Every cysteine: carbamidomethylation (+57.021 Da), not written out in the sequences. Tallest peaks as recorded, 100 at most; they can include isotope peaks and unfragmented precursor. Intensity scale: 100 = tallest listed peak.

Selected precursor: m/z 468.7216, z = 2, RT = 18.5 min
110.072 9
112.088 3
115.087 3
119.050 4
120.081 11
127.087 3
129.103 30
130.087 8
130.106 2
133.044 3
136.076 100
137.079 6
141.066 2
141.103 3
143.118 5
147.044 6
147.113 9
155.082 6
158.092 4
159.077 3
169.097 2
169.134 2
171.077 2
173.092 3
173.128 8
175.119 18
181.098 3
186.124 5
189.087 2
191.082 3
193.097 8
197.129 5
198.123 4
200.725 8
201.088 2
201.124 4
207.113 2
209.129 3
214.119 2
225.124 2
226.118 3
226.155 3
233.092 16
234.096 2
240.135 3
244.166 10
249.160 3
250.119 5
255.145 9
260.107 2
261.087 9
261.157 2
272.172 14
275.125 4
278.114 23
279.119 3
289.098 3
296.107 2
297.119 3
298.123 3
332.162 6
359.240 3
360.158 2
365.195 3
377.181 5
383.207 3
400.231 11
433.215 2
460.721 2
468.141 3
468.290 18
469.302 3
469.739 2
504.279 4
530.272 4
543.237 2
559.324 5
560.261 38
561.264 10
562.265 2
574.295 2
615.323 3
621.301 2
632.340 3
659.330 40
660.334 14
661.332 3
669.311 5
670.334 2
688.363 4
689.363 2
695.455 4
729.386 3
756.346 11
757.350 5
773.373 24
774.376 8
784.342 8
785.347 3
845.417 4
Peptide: YNVCQPR (prob. 99%)
Molecular formula: C39H61N13O12S | Cleavages seen: 6 of 6 | Species: Tenebrio molitor | Measured neutral mass: 935.429 Da
Identified fragments: 112.088 (imm R-NH3) | 133.044 (imm C(cam)) | 136.076 (imm Y) | 137.079 (imm Y isotope) | 158.092 (y1-NH3) | 175.119 (y1) | 186.124 (internal NV-CO) | 198.123 (internal QP-CO) | 214.119 (internal NV) | 226.118 (internal QP) | 250.119 (a2) | 255.145 (y2-NH3) | 260.107 (b2-H2O) | 261.087 (b2-NH3) | 272.172 (y2) | 278.114 (b2) | 279.119 (b2 isotope) | 289.098 (internal CQ) | 360.158 (b3-NH3) | 377.181 (b3) | 383.207 (y3-NH3) | 400.231 (y3) | 543.237 (y4-NH3) | 560.261 (y4) | 561.264 (y4 isotope) | 562.265 (y4 2nd isotope) | 659.330 (y5) | 660.334 (y5 isotope) | 661.332 (y5 2nd isotope) | 756.346 (y6-NH3) | 757.350 (y6-NH3 isotope) | 773.373 (y6) | 774.376 (y6 isotope)

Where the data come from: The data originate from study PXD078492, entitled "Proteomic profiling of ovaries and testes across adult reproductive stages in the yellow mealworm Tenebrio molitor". Species: Tenebrio molitor. Gonad proteins digested to peptides; EASY-nLC 1200 with C18 trap and 15 cm analytical column, 120-min gradient, Q Exactive HF, data-dependent acquisition. The sample: material: ovary; time: 1 days post-eclosion. Digest: trypsin. Spectra from Q Exactive HF, fragmentation method HCD.